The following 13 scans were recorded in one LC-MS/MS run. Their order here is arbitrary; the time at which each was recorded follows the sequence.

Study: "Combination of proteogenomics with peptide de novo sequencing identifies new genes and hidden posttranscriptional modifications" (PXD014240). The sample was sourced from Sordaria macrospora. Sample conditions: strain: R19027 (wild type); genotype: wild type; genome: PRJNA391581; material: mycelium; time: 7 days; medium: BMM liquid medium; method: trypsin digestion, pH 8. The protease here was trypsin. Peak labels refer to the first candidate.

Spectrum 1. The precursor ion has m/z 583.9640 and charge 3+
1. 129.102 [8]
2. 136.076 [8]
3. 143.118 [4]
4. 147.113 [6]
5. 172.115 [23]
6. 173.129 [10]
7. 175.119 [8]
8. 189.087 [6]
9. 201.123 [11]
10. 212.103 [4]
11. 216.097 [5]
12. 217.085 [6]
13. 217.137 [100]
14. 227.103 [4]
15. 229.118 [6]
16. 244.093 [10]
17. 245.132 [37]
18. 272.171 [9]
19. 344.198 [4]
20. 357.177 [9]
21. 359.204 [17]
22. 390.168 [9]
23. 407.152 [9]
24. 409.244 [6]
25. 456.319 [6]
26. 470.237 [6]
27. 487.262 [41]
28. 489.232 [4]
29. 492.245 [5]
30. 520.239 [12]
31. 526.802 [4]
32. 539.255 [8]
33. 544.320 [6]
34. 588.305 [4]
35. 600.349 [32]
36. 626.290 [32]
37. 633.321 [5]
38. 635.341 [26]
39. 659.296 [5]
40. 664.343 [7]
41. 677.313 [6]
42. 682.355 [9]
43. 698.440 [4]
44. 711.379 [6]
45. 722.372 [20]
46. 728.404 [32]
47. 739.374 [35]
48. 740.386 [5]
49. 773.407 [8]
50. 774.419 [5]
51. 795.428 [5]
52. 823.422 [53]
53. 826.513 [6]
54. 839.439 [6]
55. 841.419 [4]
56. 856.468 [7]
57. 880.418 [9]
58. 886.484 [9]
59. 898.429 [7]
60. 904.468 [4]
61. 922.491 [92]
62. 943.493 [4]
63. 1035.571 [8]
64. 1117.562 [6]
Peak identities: 175.119: y1, 272.171: y2, 359.204: y3, 487.262: y4, 600.349: y5, 728.404: y6, 856.468: y7, 943.493: y8, 1117.562: y10, 229.118: b2, 357.177: b3, 520.239: b4, 633.321: b5, 470.237: y4-NH3, 711.379: y6-NH3, 839.439: y7-NH3, 201.123: a2, 492.245: a4, 136.076: Y immonium
Rank 1: IDQYLSSSQQIQSPR
Match confidence: 99%
Runners-up: none found
Probable co-eluting peptide: DTPKGTPNSILSSYNR, charge 3, m/z 583.96; its peaks: 539.255: y4, 626.290: y5, 739.374: y6, 898.429: b9
Elution time: 37.5 minutes

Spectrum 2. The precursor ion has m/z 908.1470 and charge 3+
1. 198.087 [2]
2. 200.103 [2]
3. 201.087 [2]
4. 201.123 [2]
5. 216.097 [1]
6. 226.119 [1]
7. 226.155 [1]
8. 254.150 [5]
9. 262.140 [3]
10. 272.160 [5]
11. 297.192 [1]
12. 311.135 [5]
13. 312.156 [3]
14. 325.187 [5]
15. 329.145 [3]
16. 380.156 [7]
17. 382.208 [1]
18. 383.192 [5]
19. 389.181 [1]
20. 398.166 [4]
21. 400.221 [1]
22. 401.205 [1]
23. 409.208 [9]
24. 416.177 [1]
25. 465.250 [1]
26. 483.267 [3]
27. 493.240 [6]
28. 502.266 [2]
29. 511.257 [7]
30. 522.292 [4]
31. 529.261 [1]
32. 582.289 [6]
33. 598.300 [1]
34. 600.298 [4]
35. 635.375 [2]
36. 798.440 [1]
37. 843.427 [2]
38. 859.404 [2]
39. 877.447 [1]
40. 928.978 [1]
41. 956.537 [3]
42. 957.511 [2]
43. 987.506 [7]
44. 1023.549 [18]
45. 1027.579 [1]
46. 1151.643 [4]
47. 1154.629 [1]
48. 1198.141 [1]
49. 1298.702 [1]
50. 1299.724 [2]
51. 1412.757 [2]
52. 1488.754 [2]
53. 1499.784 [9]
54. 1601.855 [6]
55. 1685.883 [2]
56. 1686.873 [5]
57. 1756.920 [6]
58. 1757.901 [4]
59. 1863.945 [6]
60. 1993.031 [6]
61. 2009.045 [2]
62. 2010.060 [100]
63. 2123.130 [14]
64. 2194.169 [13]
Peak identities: 262.140: y2, 409.208: y3, 522.292: y4, 635.375: y5, 798.440: y6, 1023.549: y8, 1151.643: y9, 1298.702: y10, 1412.757: y11, 1499.784: y12, 1685.883: y13, 1756.920: y14, 2010.060: y17, 2123.130: y18, 2194.169: y19, 201.087: b2, 329.145: b3, 416.177: b4, 529.261: b5, 600.298: b6, 1993.031: y17-NH3, 311.135: b3-H2O, 398.166: b4-H2O, 511.257: b5-H2O, 582.289: b6-H2O, 198.087: int. QS-H2O, 200.103: int. AQ, 201.123: int. SL, 216.097: int. QS, 226.119: int. PQ, 226.155: int. KP, 254.150: int. PGV, 272.160: int. SLA, 325.187: int. PGVA, 389.181: int. PQY, 400.221: int. AQSL, 502.266: int. PQYL, 598.300: int. PGVAWS
Rank 1: EAQSLAIPGVAWSNFKPQYLIFDK
Match confidence: 99%
Runners-up: none found
Elution time: 93.0 minutes

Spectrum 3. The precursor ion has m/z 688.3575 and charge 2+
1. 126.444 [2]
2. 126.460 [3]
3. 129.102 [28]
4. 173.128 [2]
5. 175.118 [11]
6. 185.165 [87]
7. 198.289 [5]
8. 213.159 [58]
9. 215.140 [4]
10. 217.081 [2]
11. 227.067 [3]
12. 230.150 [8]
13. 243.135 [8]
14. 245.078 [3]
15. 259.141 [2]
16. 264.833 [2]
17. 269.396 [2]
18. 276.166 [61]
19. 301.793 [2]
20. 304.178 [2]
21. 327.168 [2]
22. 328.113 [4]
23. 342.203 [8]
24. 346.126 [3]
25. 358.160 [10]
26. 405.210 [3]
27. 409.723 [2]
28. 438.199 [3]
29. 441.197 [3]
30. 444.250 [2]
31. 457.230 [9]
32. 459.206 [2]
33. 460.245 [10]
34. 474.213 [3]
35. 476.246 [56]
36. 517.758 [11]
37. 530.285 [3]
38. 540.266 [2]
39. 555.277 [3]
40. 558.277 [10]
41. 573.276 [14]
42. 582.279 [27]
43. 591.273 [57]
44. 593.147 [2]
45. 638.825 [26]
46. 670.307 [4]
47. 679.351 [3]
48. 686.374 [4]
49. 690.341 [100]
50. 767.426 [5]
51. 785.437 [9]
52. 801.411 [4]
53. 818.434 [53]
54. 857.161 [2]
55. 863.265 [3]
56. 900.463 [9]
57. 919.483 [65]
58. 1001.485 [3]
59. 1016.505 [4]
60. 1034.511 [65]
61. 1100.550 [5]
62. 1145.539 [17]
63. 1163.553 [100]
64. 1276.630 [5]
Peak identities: 175.118: y1, 276.166: y2, 405.210: y3, 476.246: y4, 591.273: y5, 690.341: y6, 818.434: y7, 409.723: y7++, 919.483: y8, 460.245: y8++, 1034.511: y9, 517.758: y9++, 1163.553: y10, 582.279: y10++, 1276.630: y11, 638.825: y11++, 213.159: b2, 342.203: b3, 457.230: b4, 558.277: b5, 686.374: b6, 785.437: b7, 900.463: b8, 1100.550: b10, 259.141: y2-NH3, 801.411: y7-NH3, 1016.505: y9-H2O, 1145.539: y10-H2O, 573.276: y10-H2O++, 540.266: b5-H2O, 767.426: b7-H2O, 185.165: a2, 530.285: a5, 679.351: precursor-H2O++, 215.140: int. LE-CO, 217.081: int. DT, 227.067: int. ED-H2O, 230.150: int. TK, 243.135: int. LE, 245.078: int. ED, 328.113: int. EDT-H2O, 346.126: int. EDT, 358.160: int. LED, 459.206: int. LEDT
Rank 1: VLEDTKVDAETR
Match confidence: 99%
Runners-up: none found
Elution time: 14.7 minutes

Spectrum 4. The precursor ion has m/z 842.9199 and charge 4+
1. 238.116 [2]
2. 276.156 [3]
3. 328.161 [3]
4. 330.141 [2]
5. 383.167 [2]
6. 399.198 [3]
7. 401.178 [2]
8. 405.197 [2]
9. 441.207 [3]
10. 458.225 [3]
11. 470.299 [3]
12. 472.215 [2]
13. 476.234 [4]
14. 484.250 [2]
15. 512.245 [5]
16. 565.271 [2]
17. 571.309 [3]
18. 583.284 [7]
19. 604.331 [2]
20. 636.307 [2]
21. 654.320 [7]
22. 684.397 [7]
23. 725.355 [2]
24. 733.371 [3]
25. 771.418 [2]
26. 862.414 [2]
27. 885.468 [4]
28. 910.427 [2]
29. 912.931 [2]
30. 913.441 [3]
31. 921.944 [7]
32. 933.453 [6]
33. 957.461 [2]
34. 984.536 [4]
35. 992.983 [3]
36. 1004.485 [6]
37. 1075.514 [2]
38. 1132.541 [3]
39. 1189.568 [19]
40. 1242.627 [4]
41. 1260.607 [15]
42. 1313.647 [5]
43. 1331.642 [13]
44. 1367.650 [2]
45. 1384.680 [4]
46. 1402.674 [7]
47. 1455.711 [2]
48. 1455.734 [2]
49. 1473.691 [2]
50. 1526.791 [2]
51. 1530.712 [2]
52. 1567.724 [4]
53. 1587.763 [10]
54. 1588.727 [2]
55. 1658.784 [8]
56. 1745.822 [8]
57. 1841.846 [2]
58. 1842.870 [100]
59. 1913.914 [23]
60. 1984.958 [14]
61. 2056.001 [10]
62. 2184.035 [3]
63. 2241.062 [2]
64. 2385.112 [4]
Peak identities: 276.156: y2, 405.197: y3, 476.234: y4, 604.331: y5, 733.371: y6, 862.414: y7, 933.453: y8, 1004.485: y9, 1075.514: y10, 1132.541: y11, 1189.568: y12, 1260.607: y13, 1331.642: y14, 1402.674: y15, 1473.691: y16, 1530.712: y17, 1587.763: y18, 1658.784: y19, 1745.822: y20, 1842.870: y21, 921.944: y21++, 1913.914: y22, 957.461: y22++, 1984.958: y23, 992.983: y23++, 2056.001: y24, 2184.035: y26, 2241.062: y27, 2385.112: y29, 458.225: b4, 571.309: b5, 684.397: b6, 771.418: b7, 885.468: b8, 984.536: b9, 1242.627: b13, 1313.647: b14, 1384.680: b15, 1455.734: b16, 1526.791: b17, 1455.711: y16-H2O, 912.931: y21-H2O++, 913.441: y21-NH3++, 484.250: b9-NH3++, 441.207: int. PSAGGA, 470.299: int. KDLL
Rank 1: DVKDLLSNVGSGGAAAAPSAGGAAAAGGAAAEEKAEEK
Match confidence: 99%
Runners-up: none found
Elution time: 53.1 minutes

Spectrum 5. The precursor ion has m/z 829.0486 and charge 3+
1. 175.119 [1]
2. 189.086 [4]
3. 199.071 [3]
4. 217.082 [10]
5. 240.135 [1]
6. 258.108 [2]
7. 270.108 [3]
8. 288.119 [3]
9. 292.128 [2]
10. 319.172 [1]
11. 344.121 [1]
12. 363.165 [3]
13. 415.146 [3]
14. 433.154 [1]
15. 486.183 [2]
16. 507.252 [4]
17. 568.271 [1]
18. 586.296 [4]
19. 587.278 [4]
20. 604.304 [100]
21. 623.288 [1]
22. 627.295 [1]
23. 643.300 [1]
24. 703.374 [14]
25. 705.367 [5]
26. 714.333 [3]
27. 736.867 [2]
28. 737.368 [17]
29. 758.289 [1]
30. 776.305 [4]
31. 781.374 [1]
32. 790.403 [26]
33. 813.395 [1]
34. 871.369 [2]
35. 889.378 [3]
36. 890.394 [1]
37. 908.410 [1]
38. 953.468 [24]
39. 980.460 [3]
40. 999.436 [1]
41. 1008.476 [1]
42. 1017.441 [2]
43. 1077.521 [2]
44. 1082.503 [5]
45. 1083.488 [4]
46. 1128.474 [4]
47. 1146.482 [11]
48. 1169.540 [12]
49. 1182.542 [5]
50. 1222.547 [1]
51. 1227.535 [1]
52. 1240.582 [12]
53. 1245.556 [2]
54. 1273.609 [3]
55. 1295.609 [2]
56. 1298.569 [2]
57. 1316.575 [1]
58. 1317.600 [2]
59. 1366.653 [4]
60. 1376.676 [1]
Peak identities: 175.119: y1, 319.172: y3, 507.252: y5, 604.304: y6, 703.374: y7, 790.403: y8, 953.468: y9, 1082.503: y10, 1169.540: y11, 1240.582: y12, 217.082: b2, 433.154: b4, 776.305: b8, 889.378: b9, 1017.441: b10, 1146.482: b11, 1245.556: b12, 1316.575: b13, 586.296: y6-H2O, 587.278: y6-NH3, 199.071: b2-H2O, 415.146: b4-H2O, 486.183: b5-H2O, 758.289: b8-H2O, 871.369: b9-H2O, 999.436: b10-H2O, 1128.474: b11-H2O, 1227.535: b12-H2O, 1298.569: b13-H2O, 189.086: a2, 258.108: int. QE, 270.108: int. SEA-H2O, 288.119: int. SEA
Rank 1: SESEAGSQLQEVASEYSVPSTSGR
Match confidence: 99%
Runners-up: none found
Elution time: 56.5 minutes

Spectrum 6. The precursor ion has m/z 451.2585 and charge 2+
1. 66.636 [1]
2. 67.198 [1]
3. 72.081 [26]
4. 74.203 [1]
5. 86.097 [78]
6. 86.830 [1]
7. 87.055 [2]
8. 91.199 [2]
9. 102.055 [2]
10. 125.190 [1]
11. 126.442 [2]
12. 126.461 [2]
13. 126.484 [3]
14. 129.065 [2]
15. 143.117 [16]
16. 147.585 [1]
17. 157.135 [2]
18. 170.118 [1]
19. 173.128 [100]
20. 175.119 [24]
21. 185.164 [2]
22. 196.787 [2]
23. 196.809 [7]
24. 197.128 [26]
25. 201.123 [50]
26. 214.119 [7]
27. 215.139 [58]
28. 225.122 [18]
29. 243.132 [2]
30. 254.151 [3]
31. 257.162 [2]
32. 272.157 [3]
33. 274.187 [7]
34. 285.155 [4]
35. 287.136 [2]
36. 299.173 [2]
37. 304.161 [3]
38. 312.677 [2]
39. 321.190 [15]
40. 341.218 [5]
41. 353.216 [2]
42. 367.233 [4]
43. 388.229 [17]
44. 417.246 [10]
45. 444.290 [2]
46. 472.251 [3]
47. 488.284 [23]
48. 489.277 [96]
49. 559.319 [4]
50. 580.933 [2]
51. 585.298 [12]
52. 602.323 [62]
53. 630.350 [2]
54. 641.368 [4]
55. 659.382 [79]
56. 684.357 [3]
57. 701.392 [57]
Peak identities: 175.119: y1, 304.161: y2, 417.246: y3, 488.284: y4, 602.323: y5, 701.392: y6, 201.123: b2, 287.136: y2-NH3, 585.298: y5-NH3, 173.128: a2, 214.119: int. VN, 215.139: int. IE-CO, 225.122: int. IE-H2O, 243.132: int. IE, 285.155: int. VNA, 299.173: int. NAI, 72.081: V immonium, 86.097: L/I immonium, 87.055: N immonium, 102.055: E immonium
Rank 1: SLVNAIER
Match confidence: 99%
Runners-up: none found
Elution time: 29.6 minutes

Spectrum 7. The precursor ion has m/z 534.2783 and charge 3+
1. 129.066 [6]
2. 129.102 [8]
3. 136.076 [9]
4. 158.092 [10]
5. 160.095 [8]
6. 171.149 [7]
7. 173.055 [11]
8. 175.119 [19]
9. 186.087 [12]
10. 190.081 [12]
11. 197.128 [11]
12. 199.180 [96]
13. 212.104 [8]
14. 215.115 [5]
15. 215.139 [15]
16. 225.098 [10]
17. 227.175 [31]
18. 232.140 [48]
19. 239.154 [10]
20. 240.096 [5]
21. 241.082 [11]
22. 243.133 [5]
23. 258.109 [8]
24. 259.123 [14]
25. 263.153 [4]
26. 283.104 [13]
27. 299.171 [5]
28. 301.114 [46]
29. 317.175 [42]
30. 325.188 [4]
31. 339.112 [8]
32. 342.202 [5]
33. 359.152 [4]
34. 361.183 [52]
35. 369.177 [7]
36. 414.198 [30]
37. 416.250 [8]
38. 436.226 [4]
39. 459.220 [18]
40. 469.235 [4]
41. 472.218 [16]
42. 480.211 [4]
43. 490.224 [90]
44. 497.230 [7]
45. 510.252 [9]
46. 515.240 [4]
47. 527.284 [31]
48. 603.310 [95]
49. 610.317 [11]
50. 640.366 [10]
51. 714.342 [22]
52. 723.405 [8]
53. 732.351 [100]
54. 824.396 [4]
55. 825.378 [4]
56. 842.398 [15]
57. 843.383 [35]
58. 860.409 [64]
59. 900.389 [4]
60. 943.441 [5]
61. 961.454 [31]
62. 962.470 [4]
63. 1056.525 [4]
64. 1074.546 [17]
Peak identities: 175.119: y1, 232.140: y2, 361.183: y3, 490.224: y4, 603.310: y5, 732.351: y6, 860.409: y7, 961.454: y8, 1074.546: y9, 227.175: b2, 342.202: b3, 527.284: b5, 640.366: b6, 158.092: y1-NH3, 215.115: y2-NH3, 472.218: y4-H2O, 714.342: y6-H2O, 842.398: y7-H2O, 843.383: y7-NH3, 943.441: y8-H2O, 1056.525: y9-H2O, 510.252: b5-NH3, 723.405: b7-H2O, 199.180: a2, 173.055: int. DG, 186.087: int. GQ, 197.128: int. LT-H2O, 215.139: int. LT, 240.096: int. QE-H2O, 243.133: int. EL, 258.109: int. QE, 299.171: int. GQL, 301.114: int. DGQ, 414.198: int. IDGQ
Rank 1: LIDGQLTQELEEGR
Match confidence: 99%
Runners-up: none found
Elution time: 55.3 minutes

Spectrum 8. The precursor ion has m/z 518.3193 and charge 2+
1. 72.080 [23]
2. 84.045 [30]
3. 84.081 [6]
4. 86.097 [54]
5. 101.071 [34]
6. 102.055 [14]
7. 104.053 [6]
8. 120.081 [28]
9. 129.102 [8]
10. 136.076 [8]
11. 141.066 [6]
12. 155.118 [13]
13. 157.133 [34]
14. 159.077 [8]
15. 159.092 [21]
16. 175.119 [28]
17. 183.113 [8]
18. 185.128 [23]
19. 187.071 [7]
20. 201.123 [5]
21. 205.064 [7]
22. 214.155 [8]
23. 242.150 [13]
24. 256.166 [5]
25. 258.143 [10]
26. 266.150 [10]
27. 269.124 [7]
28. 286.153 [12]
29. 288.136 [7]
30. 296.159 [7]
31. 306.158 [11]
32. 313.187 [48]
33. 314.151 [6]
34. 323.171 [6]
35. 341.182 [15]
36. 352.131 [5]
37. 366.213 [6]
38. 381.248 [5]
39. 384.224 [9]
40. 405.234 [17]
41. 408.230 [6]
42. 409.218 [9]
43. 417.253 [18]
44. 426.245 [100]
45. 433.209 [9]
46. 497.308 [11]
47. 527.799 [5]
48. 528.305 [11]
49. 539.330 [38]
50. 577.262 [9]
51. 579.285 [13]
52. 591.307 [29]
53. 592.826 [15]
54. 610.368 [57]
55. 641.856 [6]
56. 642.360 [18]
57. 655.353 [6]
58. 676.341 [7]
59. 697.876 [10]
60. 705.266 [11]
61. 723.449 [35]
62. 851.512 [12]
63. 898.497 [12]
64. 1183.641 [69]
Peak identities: 175.119: y1, 426.245: y4, 539.330: y5, 610.368: y6, 723.449: y7, 851.512: y8, 185.128: b2, 313.187: b3, 497.308: b5, 409.218: y4-NH3, 296.159: b3-NH3, 157.133: a2, 214.155: int. IQ-CO, 242.150: int. IQ, 84.045: Q-NH3 immonium, 86.097: L/I immonium, 101.071: Q immonium
Rank 1: AIQLALPPGR
Match confidence: 99%
Runners-up: none found
Elution time: 49.4 minutes

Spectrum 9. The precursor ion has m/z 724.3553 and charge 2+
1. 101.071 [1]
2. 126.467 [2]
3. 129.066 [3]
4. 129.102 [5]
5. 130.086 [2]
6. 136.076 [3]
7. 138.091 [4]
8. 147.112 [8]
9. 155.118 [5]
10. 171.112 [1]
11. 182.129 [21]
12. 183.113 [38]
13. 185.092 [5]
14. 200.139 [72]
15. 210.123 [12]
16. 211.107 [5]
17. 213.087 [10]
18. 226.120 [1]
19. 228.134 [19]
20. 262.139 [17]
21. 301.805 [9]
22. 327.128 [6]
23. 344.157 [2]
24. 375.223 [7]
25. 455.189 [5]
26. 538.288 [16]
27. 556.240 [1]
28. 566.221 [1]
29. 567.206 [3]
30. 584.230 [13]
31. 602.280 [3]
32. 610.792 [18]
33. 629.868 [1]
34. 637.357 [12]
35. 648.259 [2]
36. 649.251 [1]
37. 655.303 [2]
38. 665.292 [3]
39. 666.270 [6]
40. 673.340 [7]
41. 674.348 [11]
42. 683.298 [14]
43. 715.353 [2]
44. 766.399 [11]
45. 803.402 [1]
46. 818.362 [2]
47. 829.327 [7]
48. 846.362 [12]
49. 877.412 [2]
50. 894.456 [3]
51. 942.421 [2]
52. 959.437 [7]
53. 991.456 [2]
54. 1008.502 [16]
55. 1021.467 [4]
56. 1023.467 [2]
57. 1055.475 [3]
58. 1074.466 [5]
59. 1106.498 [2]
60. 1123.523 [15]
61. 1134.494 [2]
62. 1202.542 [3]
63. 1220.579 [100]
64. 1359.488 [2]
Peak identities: 147.112: y1, 262.139: y2, 375.223: y3, 538.288: y4, 637.357: y5, 766.399: y6, 894.456: y7, 1008.502: y8, 1123.523: y9, 1220.579: y10, 610.792: y10++, 228.134: b2, 129.102: y1-H2O, 130.086: y1-NH3, 1106.498: y9-NH3, 602.280: y10-NH3++, 210.123: b2-H2O, 211.107: b2-NH3, 665.292: b6-NH3, 1055.475: b9-H2O, 101.071: a1, 200.139: a2, 715.353: precursor-H2O++, 185.092: int. PD-CO, 213.087: int. PD, 327.128: int. PDN, 455.189: int. PDNQ, 584.230: int. PDNQE, 683.298: int. PDNQEV, 136.076: Y immonium
Rank 1: QVPDNQEVYIDK
Match confidence: 99%
Runners-up: none found
Elution time: 31.1 minutes

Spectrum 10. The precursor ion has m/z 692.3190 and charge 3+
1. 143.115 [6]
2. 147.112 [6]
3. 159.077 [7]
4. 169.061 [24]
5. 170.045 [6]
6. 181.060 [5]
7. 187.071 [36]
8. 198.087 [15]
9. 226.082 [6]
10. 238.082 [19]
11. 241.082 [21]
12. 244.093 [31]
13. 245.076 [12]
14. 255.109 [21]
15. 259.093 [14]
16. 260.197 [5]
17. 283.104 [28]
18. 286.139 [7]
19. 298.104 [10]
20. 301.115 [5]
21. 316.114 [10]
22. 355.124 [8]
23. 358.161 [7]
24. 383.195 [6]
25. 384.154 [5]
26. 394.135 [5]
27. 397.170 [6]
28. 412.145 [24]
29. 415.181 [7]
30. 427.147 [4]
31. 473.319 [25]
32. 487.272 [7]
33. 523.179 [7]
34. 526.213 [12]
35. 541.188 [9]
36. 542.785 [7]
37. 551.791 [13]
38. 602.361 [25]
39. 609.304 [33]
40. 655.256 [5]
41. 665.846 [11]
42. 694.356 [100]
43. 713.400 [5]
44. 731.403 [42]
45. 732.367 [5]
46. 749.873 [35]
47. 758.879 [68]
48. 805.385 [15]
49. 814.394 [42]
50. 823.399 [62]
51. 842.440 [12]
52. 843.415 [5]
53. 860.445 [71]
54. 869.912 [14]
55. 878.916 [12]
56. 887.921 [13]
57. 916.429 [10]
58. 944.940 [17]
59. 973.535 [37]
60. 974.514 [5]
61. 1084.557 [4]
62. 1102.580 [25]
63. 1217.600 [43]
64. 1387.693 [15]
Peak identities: 147.112: y1, 260.197: y2, 473.319: y4, 602.361: y5, 731.403: y6, 860.445: y7, 973.535: y8, 487.272: y8++, 1102.580: y9, 551.791: y9++, 1217.600: y10, 609.304: y10++, 665.846: y11++, 1387.693: y12, 694.356: y12++, 758.879: y13++, 823.399: y14++, 887.921: y15++, 916.429: y16++, 944.940: y17++, 187.071: b2, 244.093: b3, 301.115: b4, 713.400: y6-H2O, 842.440: y7-H2O, 843.415: y7-NH3, 1084.557: y9-H2O, 542.785: y9-H2O++, 749.873: y13-H2O++, 814.394: y14-H2O++, 878.916: y15-H2O++, 169.061: b2-H2O, 226.082: b3-H2O, 283.104: b4-H2O, 412.145: b5-H2O, 541.188: b6-H2O, 159.077: a2, 241.082: int. EE-H2O, 245.076: int. DE, 259.093: int. EE, 286.139: int. GLD, 298.104: int. GEE-H2O, 316.114: int. GEE, 358.161: int. LDE, 415.181: int. EGLD
Rank 1: EGGGEEEGLDELEEEGRLK
Match confidence: 99%
Runners-up: none found
Elution time: 46.1 minutes

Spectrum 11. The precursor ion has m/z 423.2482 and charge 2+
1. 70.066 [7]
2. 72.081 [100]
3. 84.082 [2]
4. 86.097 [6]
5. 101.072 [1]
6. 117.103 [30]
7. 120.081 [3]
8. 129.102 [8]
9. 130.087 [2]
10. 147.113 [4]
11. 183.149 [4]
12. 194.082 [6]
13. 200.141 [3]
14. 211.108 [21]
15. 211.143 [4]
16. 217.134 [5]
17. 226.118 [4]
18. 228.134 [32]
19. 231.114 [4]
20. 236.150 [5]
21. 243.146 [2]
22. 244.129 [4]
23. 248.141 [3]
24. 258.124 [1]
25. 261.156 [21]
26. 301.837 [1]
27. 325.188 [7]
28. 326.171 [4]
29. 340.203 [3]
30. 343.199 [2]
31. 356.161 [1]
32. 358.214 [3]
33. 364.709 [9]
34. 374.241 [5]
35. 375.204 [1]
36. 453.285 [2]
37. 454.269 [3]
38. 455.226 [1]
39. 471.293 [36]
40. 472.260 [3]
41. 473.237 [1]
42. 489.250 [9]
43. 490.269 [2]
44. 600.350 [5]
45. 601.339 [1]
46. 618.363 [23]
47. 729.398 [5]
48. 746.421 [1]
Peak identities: 147.113: y1, 261.156: y2, 374.241: y3, 471.293: y4, 236.150: y4++, 618.363: y5, 746.421: y6, 228.134: b2, 375.204: b3, 472.260: b4, 129.102: y1-H2O, 130.087: y1-NH3, 243.146: y2-H2O, 244.129: y2-NH3, 453.285: y4-H2O, 454.269: y4-NH3, 601.339: y5-NH3, 729.398: y6-NH3, 211.108: b2-NH3, 455.226: b4-NH3, 200.141: a2, 183.149: int. PL-CO, 211.143: int. PL, 325.188: int. PLN, 358.214: int. FPL, 70.066: P immonium, 72.081: V immonium, 84.082: K-NH3 immonium, 86.097: L/I immonium, 101.072: Q immonium, 120.081: F immonium
Rank 1: VQFPLNK
Match confidence: 99%
Runners-up: none found
Elution time: 31.5 minutes

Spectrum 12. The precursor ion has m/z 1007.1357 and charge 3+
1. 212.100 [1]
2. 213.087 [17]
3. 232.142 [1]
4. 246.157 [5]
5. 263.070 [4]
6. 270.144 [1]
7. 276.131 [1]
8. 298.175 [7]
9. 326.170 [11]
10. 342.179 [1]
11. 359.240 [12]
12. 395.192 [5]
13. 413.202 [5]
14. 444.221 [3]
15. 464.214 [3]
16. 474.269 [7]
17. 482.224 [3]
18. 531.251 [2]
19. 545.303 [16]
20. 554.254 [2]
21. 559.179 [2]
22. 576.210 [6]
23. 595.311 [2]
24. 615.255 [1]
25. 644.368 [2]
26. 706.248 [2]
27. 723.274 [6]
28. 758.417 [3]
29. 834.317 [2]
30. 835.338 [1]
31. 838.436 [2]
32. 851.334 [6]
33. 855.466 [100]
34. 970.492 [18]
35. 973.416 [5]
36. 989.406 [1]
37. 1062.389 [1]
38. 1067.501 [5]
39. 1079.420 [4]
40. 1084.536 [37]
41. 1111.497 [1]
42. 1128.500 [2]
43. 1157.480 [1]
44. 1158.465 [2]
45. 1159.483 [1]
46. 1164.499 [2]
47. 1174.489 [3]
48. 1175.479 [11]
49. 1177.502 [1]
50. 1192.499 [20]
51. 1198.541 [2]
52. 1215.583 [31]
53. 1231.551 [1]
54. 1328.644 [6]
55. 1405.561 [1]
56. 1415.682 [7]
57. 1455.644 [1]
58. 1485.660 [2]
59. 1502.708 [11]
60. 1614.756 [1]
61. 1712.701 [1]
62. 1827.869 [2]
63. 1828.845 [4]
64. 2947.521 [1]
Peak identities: 246.157: y2, 359.240: y3, 474.269: y4, 545.303: y5, 644.368: y6, 758.417: y7, 855.466: y8, 970.492: y9, 1084.536: y10, 1215.583: y11, 1328.644: y12, 1415.682: y13, 1502.708: y14, 1827.869: y17, 263.070: b2, 576.210: b5, 723.274: b6, 851.334: b7, 1079.420: b11, 1192.499: b12, 838.436: y8-NH3, 1067.501: y10-NH3, 1198.541: y11-NH3, 559.179: b5-NH3, 706.248: b6-NH3, 834.317: b7-NH3, 1062.389: b11-NH3, 1128.500: b12-CH4SO, 1174.489: b12-H2O, 1175.479: b12-NH3, 213.087: int. PD, 326.170: int. LPD, 413.202: int. PDIS
Rank 1: DM(+15.99)ANQFQGGGGLPDISSLMNDPNVADLAR
Match confidence: 99%
Runners-up: none found
Elution time: 101.1 minutes

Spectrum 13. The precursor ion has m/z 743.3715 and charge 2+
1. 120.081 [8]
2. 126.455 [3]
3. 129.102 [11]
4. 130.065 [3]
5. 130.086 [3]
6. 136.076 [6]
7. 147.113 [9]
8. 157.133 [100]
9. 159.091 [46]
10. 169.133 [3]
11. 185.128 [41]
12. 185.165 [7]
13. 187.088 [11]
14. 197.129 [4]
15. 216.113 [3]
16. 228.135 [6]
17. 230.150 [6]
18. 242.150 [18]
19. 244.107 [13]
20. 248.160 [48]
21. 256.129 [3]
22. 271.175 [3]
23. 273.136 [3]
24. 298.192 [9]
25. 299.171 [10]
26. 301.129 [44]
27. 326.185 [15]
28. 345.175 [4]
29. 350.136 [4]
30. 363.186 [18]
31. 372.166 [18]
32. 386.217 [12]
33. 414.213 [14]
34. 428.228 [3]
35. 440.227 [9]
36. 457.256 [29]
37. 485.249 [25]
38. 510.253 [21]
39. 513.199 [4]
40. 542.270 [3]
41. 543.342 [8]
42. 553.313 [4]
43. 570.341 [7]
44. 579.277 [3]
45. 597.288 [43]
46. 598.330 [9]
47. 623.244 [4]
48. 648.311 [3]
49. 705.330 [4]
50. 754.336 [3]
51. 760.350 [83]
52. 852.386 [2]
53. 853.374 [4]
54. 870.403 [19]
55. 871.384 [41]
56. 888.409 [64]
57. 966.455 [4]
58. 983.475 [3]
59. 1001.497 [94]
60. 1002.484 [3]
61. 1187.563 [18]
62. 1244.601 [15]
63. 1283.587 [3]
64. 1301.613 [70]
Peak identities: 147.113: y1, 248.160: y2, 363.186: y3, 510.253: y4, 597.288: y5, 760.350: y6, 888.409: y7, 1001.497: y8, 1187.563: y9, 1244.601: y10, 1301.613: y11, 185.128: b2, 242.150: b3, 299.171: b4, 485.249: b5, 598.330: b6, 129.102: y1-H2O, 130.086: y1-NH3, 230.150: y2-H2O, 345.175: y3-H2O, 579.277: y5-H2O, 372.166: y6-NH3++, 870.403: y7-H2O, 871.384: y7-NH3, 983.475: y8-H2O, 157.133: a2, 271.175: a4, 457.256: a5, 570.341: a6, 216.113: int. GW-CO, 228.135: int. LGG, 244.107: int. GW, 301.129: int. GGW, 350.136: int. SFD, 414.213: int. LGGW, 428.228: int. WLQ, 513.199: int. YSFD, 120.081: F immonium, 136.076: Y immonium, 159.091: W immonium
Rank 1: ALGGWLQYSFDTK
Match confidence: 99%
Runners-up: none found
Elution time: 71.6 minutes